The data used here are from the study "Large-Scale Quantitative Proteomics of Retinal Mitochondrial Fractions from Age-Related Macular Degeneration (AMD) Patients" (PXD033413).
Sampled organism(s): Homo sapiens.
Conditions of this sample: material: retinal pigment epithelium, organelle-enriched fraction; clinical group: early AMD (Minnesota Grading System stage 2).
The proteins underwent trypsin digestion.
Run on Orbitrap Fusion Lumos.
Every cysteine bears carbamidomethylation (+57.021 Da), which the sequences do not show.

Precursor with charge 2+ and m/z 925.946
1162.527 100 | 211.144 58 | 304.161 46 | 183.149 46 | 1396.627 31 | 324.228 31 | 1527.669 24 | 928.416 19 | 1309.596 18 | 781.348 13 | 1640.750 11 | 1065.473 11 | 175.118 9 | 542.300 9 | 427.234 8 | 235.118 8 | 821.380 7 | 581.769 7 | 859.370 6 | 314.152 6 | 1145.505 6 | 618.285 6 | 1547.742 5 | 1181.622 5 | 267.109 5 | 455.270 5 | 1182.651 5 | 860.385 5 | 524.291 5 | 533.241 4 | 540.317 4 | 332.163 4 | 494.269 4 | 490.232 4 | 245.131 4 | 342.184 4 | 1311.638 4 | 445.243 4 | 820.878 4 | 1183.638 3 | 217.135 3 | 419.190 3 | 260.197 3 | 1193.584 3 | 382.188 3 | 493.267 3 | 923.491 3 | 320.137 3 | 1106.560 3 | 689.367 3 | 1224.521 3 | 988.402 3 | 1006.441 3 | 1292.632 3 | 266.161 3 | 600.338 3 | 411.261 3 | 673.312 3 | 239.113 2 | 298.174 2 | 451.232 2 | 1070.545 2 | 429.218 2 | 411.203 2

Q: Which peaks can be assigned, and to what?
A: {"175.118": "y1 +R", "304.161": "y2 +E", "419.190": "y3 +D", "618.285": "y5 +QA", "781.348": "y6 +Y", "928.416": "y7 +F", "1065.473": "y8 +H", "533.241": "y8++", "1162.527": "y9 +P", "581.769": "y9++", "1309.596": "y10 +F", "1396.627": "y11 +S", "1527.669": "y12 +M", "1640.750": "y13 +I", "820.878": "y13++", "211.144": "b2 +PI", "324.228": "b3 +I", "455.270": "b4 +M", "542.300": "b5 +S", "689.367": "b6 +F", "1070.545": "b9 +PHF", "1547.742": "b13", "1145.505": "y9-NH3", "524.291": "b5-H2O", "183.149": "a2", "217.135": "int(IM-CO)", "235.118": "int(PH)", "245.131": "int(IM)", "314.152": "int(IMS-H2O)", "332.163": "int(IMS)", "382.188": "int(FPH)", "673.312": "int(PHFYQ)", "821.380": "y13++ M+1"}

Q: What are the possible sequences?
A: PIIMSFPHFYQADER, probability 99%

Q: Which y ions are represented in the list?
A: y1, y2, y3, y5, y6, y7, y8, y9, y10, y11, y12 and y13.

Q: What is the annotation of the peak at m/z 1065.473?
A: What appears at m/z 1065.473 is y8, namely the last 8 residues (HFYQADER), charge 1+.

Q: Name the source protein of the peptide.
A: Lysosome membrane protein 2 (SCARB2, Q14108), residues 334 to 348.

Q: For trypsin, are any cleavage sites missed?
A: No missed cleavages.